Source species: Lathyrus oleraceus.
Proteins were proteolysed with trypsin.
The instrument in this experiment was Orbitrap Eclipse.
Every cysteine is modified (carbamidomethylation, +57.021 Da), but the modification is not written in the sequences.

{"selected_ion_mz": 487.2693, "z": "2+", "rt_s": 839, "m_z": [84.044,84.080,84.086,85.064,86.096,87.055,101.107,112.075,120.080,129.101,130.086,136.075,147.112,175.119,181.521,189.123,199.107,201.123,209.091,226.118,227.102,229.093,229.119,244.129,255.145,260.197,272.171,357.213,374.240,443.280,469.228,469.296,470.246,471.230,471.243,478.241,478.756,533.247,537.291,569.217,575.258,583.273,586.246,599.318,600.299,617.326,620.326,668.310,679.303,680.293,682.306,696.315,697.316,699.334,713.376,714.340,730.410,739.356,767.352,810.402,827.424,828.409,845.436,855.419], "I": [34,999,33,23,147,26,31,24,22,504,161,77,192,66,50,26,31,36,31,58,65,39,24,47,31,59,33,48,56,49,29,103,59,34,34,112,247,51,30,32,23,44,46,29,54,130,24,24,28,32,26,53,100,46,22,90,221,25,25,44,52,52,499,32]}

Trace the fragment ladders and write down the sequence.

With m/z 487.2693 and charge 2+, the precursor has a neutral mass of 972.524 Da.

Here is the y series, read from the C-terminus and starting from water plus a proton (19.018):
y1 147.112: +128.094 = K
y2 260.197: +113.085 = L/I
y3 374.240: +114.043 = N
y5 617.326: +243.086 = perhaps D + Q, or E + N, or G + W (order unknown)
y6 730.410: +113.084 = L/I
y7 845.436: +115.026 = D
Last y -> MH+ (whole peptide): 128.10 = K

b series from the N-terminal end, starting value H+ (1.007):
b2 244.129: +243.122 = perhaps D + K, or R + S (order unknown)
b3 357.213: +113.084 = L/I
b5 600.299: +243.086 = perhaps D + Q, or E + N, or G + W (order unknown)
b6 714.340: +114.041 = N
b7 827.424: +113.084 = L/I
From the last b ion to the whole peptide (MH+ - H2O): 128.10 = K

What the steps support is KDL[243.086]NLK; they leave the rest open. Leu and Ile weigh the same, so both are written L.

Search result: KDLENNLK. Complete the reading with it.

EN weighs 243.086, for the gap of 243.086.
The peptide's calculated mass is 972.524 Da.

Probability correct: 0.99
What each peak is:
y1 147.112
y2 260.197
y3 374.240
y5 617.326
y6 730.410
y7 845.436
b2 244.129
b3 357.213
b5 600.299
b6 714.340
b7 827.424
y1-H2O 129.101
y1-NH3 130.086
y5-H2O 599.318
y6-NH3 713.376
y7-NH3 828.409
b2-H2O 226.118
b2-NH3 227.102
b4-NH3 469.228
b5-NH3 583.273
b6-NH3 697.316
b7-NH3 810.402
a1 101.107
parent-NH3 2+ 478.756
internal-DL-CO 201.123
internal-NN 229.093
internal-DL 229.119
Imm-E-H2O 84.044
Imm-K-NH3 84.080
Imm-L/I 86.096
Imm-N 87.055